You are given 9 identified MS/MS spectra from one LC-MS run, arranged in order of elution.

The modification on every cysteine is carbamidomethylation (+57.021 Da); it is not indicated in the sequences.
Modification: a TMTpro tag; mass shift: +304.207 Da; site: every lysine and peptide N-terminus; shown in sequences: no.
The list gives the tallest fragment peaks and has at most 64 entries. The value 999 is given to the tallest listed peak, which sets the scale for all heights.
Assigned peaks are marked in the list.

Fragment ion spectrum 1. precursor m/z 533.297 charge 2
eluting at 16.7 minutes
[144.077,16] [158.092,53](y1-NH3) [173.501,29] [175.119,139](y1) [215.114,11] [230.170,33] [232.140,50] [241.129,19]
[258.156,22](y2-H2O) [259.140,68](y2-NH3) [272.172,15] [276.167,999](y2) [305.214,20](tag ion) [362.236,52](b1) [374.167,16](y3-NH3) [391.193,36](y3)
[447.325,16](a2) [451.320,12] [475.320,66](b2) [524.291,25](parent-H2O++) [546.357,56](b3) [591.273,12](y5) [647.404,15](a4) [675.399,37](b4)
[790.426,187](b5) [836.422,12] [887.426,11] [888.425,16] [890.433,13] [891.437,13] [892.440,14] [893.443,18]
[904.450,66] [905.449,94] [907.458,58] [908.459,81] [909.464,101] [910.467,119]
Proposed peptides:
- GLAEDTR | 99%
Modified residues: only the fixed ones; Monoisotopic mass: 1064.5787 Da; Taxon: Rattus norvegicus

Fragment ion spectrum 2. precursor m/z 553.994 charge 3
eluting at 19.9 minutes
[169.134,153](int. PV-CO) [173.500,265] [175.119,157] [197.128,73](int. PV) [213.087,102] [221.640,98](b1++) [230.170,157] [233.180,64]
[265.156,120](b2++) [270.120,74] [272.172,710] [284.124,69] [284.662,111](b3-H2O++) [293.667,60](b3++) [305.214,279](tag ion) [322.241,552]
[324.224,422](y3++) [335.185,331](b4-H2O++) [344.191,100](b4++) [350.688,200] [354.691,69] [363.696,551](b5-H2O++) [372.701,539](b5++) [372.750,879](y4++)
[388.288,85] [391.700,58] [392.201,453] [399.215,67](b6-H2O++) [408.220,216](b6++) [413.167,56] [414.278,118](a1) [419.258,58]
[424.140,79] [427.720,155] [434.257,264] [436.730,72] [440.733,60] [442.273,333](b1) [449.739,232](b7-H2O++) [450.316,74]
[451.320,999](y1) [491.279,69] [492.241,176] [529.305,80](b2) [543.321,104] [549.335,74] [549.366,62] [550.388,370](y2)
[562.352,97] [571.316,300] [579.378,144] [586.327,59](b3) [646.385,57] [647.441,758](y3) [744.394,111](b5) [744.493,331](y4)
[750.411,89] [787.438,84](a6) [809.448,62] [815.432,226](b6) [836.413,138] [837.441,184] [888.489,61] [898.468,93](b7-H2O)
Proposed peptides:
- HSGTGATPPVK | 99%
Modified residues: only the fixed ones; Monoisotopic mass: 1658.9601 Da

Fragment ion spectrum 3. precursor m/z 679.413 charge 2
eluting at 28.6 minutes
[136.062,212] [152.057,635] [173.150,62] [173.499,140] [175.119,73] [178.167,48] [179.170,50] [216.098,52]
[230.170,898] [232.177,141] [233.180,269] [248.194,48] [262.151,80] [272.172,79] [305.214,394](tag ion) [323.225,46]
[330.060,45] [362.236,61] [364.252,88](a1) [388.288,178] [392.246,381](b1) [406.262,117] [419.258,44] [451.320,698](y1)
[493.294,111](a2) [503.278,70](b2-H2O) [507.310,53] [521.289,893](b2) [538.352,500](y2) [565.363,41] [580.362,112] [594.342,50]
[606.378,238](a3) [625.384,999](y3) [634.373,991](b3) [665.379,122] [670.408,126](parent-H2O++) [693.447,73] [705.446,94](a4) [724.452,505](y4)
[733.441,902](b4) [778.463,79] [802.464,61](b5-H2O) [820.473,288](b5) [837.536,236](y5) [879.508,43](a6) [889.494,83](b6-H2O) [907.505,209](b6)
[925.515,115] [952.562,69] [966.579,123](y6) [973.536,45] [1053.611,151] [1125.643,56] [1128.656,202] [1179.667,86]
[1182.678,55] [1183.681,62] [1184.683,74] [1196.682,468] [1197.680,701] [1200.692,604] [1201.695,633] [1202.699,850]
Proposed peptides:
- SEIVSSK | 99%
Modified residues: only the fixed ones; Monoisotopic mass: 1356.8110 Da; Taxon: Rattus norvegicus

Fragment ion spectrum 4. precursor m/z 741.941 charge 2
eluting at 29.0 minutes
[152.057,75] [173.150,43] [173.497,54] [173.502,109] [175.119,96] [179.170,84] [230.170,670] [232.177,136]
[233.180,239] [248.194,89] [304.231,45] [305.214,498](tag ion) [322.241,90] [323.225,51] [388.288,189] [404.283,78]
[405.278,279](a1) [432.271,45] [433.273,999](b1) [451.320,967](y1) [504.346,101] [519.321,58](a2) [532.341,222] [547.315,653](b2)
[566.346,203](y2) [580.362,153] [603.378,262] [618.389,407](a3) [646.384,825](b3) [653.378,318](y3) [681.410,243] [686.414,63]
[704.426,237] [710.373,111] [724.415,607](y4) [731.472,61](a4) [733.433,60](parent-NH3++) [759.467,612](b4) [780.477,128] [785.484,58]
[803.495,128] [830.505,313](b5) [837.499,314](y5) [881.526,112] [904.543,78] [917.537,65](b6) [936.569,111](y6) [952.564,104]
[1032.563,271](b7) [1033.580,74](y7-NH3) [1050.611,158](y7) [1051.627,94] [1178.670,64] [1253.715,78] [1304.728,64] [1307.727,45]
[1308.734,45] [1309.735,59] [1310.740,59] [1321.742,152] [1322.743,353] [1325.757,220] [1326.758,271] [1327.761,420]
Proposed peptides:
- QNVIASDK | 99%
Modified residues: only the fixed ones; Monoisotopic mass: 1481.8699 Da; Taxon: Rattus norvegicus

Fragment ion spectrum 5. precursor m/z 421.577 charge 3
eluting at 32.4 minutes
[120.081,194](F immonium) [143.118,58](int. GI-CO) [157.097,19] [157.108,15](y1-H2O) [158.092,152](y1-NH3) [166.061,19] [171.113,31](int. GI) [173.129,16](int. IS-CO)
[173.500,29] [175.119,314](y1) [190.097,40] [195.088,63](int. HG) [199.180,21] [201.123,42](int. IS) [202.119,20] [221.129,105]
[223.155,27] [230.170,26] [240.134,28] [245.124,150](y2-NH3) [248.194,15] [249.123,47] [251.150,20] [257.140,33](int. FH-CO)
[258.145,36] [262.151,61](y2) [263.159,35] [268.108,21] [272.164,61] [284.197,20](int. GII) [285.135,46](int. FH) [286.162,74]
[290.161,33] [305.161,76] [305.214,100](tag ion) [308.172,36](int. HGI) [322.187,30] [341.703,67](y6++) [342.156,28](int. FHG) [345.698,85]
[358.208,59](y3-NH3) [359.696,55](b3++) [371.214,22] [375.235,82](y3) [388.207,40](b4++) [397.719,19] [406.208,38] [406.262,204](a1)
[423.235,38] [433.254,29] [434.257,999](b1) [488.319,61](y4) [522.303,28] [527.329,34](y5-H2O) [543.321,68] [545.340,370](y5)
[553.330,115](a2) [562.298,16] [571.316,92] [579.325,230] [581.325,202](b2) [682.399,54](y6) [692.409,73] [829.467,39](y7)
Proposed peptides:
- EFHGIISR | 99%
Modified residues: only the fixed ones; Monoisotopic mass: 1261.7104 Da; Taxon: Rattus norvegicus

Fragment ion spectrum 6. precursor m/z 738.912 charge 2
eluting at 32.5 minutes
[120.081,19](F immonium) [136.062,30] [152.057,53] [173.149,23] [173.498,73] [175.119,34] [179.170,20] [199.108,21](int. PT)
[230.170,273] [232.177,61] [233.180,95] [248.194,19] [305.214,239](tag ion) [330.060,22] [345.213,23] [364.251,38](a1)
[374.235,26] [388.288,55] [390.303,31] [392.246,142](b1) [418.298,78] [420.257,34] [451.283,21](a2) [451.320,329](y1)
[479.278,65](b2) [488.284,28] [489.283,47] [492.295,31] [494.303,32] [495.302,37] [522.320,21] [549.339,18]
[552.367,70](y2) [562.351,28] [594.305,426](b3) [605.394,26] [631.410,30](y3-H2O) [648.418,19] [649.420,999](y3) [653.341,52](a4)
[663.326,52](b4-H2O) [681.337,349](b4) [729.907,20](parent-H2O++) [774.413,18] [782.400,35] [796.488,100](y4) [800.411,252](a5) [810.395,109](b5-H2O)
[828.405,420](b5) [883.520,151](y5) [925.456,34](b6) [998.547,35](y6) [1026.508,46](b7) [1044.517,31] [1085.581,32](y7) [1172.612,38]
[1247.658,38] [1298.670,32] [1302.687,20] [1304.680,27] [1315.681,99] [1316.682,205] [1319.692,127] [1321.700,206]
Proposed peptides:
- SSDSFPTK | 99%
Modified residues: only the fixed ones; Monoisotopic mass: 1475.8117 Da; Taxon: Rattus norvegicus

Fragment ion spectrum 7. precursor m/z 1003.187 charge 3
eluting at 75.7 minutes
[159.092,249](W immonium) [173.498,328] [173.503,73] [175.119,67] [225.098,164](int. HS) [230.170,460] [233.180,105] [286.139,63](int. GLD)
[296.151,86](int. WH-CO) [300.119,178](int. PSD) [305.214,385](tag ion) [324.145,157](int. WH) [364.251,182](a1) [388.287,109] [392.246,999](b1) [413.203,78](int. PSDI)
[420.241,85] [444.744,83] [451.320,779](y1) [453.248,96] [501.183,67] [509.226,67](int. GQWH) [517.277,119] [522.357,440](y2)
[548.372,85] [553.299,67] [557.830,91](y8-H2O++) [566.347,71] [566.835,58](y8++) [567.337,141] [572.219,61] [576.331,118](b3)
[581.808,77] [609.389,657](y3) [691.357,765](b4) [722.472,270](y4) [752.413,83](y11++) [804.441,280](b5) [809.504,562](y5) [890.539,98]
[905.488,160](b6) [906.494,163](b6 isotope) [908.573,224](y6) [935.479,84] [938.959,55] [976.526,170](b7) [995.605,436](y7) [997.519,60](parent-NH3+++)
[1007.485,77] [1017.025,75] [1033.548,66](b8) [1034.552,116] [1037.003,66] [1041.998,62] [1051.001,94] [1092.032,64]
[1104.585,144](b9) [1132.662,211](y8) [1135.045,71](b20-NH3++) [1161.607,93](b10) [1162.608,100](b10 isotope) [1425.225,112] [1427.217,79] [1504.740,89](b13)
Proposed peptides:
- SPSDITAGAGLDDGQWHSVSLSAK | 99%
Modified residues: only the fixed ones; Monoisotopic mass: 3006.5544 Da; Taxon: Rattus norvegicus

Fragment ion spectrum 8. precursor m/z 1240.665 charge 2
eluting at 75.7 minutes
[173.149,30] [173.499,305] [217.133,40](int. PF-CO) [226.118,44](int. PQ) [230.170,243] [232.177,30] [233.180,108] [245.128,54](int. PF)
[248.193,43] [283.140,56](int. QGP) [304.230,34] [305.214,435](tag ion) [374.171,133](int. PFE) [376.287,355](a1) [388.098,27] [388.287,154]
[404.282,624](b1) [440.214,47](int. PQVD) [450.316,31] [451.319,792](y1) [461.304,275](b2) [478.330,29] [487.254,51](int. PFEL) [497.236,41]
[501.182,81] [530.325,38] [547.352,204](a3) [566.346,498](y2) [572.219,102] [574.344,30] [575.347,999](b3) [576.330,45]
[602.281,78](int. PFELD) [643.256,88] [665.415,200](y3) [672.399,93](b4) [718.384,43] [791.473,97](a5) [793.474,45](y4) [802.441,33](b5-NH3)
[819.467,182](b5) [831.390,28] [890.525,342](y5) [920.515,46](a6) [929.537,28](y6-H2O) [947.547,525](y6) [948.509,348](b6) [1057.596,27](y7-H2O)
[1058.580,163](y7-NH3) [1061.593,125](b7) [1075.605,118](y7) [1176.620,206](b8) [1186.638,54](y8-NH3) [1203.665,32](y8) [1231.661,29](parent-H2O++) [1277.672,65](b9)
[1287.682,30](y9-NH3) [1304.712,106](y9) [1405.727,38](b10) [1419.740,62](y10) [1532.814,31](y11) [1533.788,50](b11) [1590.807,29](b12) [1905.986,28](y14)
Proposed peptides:
- VGNPFELDTQQGPQVDK | 99%
Modified residues: only the fixed ones; Monoisotopic mass: 2479.3204 Da; Taxon: Rattus norvegicus

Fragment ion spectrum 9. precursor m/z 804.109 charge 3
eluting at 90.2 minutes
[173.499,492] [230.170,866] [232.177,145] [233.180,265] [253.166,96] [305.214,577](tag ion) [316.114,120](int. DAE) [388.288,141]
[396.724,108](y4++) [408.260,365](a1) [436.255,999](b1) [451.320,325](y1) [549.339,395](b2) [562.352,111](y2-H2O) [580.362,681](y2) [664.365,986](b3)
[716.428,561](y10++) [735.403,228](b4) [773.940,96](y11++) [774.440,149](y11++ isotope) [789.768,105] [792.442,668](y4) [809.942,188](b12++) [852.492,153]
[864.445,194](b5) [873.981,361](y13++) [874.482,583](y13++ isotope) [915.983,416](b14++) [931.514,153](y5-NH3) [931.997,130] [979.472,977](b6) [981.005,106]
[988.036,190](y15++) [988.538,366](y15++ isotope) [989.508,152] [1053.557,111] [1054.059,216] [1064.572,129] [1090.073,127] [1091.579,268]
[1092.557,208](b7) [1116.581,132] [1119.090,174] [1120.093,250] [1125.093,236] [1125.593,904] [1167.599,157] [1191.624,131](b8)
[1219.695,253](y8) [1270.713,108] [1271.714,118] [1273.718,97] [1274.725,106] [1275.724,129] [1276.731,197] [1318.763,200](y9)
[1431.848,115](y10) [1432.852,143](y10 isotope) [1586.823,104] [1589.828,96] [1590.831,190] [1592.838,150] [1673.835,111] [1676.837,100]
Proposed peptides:
- MLDAEDIVGTLRPDEK | 99%
Modified residues: only the fixed ones; Monoisotopic mass: 2409.3071 Da; Taxon: Rattus norvegicus

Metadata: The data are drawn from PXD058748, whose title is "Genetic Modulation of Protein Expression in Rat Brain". The specimen is from Rattus norvegicus. Proteins were cut into peptides with trypsin. Spectra were recorded on Orbitrap Fusion using HCD fragmentation.